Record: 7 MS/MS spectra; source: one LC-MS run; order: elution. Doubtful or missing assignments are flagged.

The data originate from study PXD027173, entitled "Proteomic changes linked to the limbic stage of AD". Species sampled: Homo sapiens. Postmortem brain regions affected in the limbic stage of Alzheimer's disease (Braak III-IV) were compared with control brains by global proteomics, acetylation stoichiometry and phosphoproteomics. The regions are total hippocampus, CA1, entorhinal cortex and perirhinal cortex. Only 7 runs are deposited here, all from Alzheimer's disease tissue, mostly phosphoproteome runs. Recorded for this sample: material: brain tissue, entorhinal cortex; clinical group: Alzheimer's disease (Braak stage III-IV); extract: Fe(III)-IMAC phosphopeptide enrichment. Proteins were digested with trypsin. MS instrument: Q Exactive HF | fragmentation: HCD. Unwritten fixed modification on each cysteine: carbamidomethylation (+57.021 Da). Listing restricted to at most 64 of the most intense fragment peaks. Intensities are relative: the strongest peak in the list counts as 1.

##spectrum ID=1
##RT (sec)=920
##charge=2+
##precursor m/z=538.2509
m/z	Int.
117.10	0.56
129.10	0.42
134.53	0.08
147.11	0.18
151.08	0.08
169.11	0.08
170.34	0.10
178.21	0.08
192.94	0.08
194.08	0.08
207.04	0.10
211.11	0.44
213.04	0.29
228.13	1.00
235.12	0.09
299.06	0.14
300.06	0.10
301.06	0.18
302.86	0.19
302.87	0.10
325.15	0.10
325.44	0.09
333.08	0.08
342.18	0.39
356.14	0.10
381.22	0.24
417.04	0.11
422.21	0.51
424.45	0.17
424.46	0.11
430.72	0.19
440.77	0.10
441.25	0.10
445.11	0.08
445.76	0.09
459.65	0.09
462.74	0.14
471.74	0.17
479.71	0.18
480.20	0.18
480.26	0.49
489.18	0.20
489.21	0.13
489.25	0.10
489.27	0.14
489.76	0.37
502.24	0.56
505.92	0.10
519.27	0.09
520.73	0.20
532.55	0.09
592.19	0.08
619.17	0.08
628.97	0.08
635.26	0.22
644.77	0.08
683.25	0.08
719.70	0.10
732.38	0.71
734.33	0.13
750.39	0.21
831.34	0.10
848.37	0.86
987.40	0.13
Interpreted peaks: y1 = 147.11; y3 = 381.22; y5 = 635.26; y6 = 734.33; y7 = 848.37; b2 = 228.13; b3 = 342.18; b4 = 441.25; y1-H2O = 129.10; y7-H3PO4 = 750.39; y7-NH3 = 831.34; y8-H2O(2+) = 479.71; y8-NH3(2+) = 480.20; b2-NH3 = 211.11; b3-NH3 = 325.15
Proposed sequence: VQNVSS(ph)PHK, 90%; VQNVS(ph)SPHK, 10%
The doubt is over which residue is modified.
Theoretical neutral mass: 1074.4859 Da
Mass error: +1.2 ppm
Protein match: Band 4.1-like protein 4B (EPB41L4B, Q9H329)
Residues: 721-729
Observed mass: 1074.487 Da
Residues the ladder does not order: V1-Q2, S5-S6, P7-H8

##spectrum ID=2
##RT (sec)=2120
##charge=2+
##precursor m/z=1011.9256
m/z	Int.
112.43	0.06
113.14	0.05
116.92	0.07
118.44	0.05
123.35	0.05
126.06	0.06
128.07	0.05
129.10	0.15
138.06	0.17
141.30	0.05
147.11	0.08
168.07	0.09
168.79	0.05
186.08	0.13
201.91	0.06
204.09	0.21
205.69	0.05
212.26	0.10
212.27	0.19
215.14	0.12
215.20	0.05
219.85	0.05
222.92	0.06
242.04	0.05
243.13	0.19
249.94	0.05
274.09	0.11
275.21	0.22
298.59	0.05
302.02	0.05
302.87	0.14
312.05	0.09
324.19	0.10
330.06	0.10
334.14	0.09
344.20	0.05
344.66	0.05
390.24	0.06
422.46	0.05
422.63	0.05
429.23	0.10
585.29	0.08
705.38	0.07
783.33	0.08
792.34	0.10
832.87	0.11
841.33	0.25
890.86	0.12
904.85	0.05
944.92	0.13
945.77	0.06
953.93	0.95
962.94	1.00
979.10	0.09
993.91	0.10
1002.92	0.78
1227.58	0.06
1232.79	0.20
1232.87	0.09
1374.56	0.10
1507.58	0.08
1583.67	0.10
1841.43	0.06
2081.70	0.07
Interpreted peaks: y1 = 147.11; y2 = 275.21; y3 = 390.24; y6 = 705.38; y14 = 1507.58; y16(2+) = 841.33; y17(2+) = 890.86; b2 = 243.13; b4 = 429.23; y1-H2O = 129.10; y16-H3PO4 = 1583.67; y16-H3PO4(2+) = 792.34; b3-H2O = 324.19; b6-H2O = 585.29; a2 = 215.14; precursor-H3PO4(2+) = 962.94; precursor-H2O(2+) = 1002.92
Proposed sequence: ELVSSSSSGSDS(ph)DSEVDKK, 30%; ELVSSSSSGS(ph)DSDSEVDKK, 20%; ELVSSS(ph)SSGSDSDSEVDKK, 15%; ELVSSSS(ph)SGSDSDSEVDKK, 10%
The doubt is over which residue is modified.
Observed mass: 2021.837 Da

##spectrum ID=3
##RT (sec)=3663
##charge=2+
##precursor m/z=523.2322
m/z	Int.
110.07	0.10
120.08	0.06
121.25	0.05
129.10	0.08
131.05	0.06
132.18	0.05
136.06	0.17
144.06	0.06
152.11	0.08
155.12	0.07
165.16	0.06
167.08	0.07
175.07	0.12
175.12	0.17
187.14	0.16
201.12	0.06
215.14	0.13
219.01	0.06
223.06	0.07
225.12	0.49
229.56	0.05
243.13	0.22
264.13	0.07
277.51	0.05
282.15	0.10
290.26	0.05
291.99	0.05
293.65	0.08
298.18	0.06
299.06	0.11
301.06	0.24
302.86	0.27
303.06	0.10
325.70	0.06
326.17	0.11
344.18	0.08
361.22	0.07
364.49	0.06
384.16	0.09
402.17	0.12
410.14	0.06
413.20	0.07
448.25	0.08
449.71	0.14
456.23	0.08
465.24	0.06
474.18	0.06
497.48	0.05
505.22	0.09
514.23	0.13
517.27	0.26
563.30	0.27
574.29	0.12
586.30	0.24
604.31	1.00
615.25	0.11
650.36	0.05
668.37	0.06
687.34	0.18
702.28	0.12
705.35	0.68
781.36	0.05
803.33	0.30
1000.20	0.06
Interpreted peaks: y1 = 175.12; y3 = 361.22; y4 = 448.25; y5 = 615.25; y6 = 702.28; y7 = 803.33; y7(2+) = 402.17; b2 = 243.13; b3 = 344.18; y5-H3PO4 = 517.27; y6-H3PO4 = 604.31; y7-H3PO4 = 705.35; y8-H2O(2+) = 449.71; b2-H2O = 225.12; b3-H2O = 326.17; b4-H2O = 413.20; a2 = 215.14; precursor-H2O(2+) = 514.23; int SS = 175.07
Proposed sequence: (ac)-SLTSS(ph)SSVR, 95%
Theoretical neutral mass: 1044.4489 Da
Mass error: +0.9 ppm
Protein match: CDGSH iron-sulfur domain-containing protein 1 (CISD1, Q9NZ45)
Residues: 2-10
Observed mass: 1044.450 Da
Residues the ladder does not order: S1-L2, S7-V8

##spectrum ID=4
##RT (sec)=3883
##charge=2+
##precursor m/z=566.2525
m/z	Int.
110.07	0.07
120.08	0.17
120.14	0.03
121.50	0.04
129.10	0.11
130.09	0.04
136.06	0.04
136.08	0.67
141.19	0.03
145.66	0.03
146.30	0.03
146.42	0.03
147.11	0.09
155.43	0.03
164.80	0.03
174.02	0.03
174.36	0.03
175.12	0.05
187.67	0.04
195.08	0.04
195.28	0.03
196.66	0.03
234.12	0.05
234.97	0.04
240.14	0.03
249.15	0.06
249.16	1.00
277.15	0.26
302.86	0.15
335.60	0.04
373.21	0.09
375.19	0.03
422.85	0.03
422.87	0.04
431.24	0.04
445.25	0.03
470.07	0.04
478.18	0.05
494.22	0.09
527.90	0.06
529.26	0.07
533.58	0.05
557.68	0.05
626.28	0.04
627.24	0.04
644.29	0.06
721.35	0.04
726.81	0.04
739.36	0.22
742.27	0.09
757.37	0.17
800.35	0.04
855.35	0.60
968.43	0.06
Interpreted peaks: y1 = 147.11; y3 = 373.21; y5 = 627.24; y6 = 742.27; y7 = 855.35; y8 = 968.43; b2 = 277.15; y1-H2O = 129.10; y1-NH3 = 130.09; y5-H3PO4 = 529.26; y6-H3PO4 = 644.29; y7-H3PO4 = 757.37; a2 = 249.16; Y immonium = 136.08
Proposed sequence: YILDSS(ph)PEK, 75%; YILDS(ph)SPEK, 25%
The doubt is over which residue is modified.
Protein match: SH2 domain-containing protein 3C (SH2D3C, Q8N5H7)
Residues: 191-199
Observed mass: 1130.490 Da

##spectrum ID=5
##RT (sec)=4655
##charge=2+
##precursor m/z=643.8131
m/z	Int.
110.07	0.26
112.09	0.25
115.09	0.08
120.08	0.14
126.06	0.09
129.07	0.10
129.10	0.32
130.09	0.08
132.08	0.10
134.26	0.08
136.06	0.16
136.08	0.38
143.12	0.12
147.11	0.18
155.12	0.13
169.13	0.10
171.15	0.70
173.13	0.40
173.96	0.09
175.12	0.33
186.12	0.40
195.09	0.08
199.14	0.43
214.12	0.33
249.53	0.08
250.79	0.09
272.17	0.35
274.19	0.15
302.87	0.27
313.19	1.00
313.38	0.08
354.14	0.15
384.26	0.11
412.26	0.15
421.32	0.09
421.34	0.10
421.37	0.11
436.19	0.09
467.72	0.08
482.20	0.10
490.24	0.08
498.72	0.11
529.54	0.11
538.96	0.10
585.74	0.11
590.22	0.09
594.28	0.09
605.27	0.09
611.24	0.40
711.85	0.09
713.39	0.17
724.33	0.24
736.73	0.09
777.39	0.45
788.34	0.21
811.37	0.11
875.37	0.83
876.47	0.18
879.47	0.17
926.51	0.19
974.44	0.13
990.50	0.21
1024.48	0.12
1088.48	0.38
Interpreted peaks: y1 = 175.12; y2 = 274.19; y6 = 788.34; y7 = 875.37; y8 = 974.44; y9 = 1088.48; y10(2+) = 594.28; b2 = 199.14; b3 = 313.19; b4 = 412.26; y4-H3PO4 = 490.24; y7-H3PO4 = 777.39; y7-CH4SO = 811.37; y8-H3PO4 = 876.47; y9-H3PO4 = 990.50; y9-CH4SO = 1024.48; a2 = 171.15; a4 = 384.26; int VN-CO = 186.12; int VN = 214.12; R-NH3 immonium = 112.09
Proposed sequence: VVNVSSIM(ox)S(ph)VR, 90%; VVNVSS(ph)IM(ox)SVR, 5%
The doubt is over which residue is modified.
Theoretical neutral mass: 1285.6101 Da
Mass error: +1.2 ppm
Protein match: Carbonyl reductase [NADPH] 1 (CBR1, P16152)
Residues: 135-145
Observed mass: 1285.612 Da
Residues the ladder does not order: S6-S9

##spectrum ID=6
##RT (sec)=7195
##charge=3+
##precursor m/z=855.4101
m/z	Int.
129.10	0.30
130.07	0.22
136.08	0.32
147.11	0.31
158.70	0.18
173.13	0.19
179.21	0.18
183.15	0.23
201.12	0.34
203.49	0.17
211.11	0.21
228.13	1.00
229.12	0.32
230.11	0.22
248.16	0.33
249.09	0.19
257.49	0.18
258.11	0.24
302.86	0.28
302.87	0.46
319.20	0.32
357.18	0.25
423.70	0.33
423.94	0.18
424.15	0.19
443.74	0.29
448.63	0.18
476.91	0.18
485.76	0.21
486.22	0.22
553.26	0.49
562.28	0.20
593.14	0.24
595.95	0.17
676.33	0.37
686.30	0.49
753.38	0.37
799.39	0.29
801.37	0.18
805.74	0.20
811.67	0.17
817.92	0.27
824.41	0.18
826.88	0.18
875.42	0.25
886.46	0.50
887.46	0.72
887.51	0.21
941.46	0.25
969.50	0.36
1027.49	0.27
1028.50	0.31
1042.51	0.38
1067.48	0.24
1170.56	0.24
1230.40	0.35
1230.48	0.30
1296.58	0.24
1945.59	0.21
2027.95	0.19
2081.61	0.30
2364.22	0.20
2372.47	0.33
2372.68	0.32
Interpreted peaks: y1 = 147.11; y2 = 248.16; y3 = 319.20; y5 = 562.28; y6 = 676.33; y8 = 886.46; y8(2+) = 443.74; y9 = 1067.48; y11 = 1296.58; y14(2+) = 826.88; b2 = 228.13; b3 = 357.18; b4 = 486.22; b6 = 686.30; b7 = 799.39; b9 = 1027.49; y1-H2O = 129.10; y9-H3PO4 = 969.50; b2-NH3 = 211.11; b9 M+1 = 1028.50
Proposed sequence: VQEEAEILDIQTQT(ph)PLNDQATK, 99%
Theoretical neutral mass: 2563.2055 Da
Mass error: +1.2 ppm
Protein match: A-kinase anchor protein 5 (AKAP5, P24588)
Residues: 154-175
Observed mass: 2563.208 Da
Residues the ladder does not order: V1-Q2, A5-E6, I10-Q11, T12-Q13, P15-L16, D18-Q19

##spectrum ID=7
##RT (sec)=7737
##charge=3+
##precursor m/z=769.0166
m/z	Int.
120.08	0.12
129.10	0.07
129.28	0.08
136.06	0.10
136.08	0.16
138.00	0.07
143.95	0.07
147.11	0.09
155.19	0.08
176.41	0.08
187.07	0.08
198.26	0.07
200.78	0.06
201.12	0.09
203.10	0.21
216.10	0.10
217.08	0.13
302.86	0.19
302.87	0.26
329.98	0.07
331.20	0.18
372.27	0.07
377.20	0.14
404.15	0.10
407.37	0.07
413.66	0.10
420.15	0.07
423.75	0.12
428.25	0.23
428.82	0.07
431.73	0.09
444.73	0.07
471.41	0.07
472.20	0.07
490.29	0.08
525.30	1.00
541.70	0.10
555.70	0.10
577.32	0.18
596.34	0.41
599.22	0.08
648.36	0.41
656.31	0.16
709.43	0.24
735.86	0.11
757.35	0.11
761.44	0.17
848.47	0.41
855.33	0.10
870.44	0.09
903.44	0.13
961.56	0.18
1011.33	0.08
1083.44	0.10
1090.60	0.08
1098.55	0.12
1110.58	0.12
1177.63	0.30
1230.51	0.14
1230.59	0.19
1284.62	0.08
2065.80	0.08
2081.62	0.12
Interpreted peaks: y1 = 147.11; y3 = 377.20; y4 = 490.29; y5 = 577.32; y6 = 648.36; y7 = 761.44; y8 = 848.47; y9 = 961.56; y10 = 1090.60; y11 = 1177.63; b4 = 420.15; y1-H2O = 129.10; b10-H2O = 1011.33; int AGS = 216.10
Proposed sequence: CSTAGSS(ph)PNSVSELSLASLTEK, 70%; CSTAGS(ph)SPNSVSELSLASLTEK, 15%; CSTAGSSPNS(ph)VSELSLASLTEK, 5%
The doubt is over which residue is modified.
Protein match: Cytospin-B (SPECC1, Q5M775)
Residues: 355-376
Observed mass: 2304.028 Da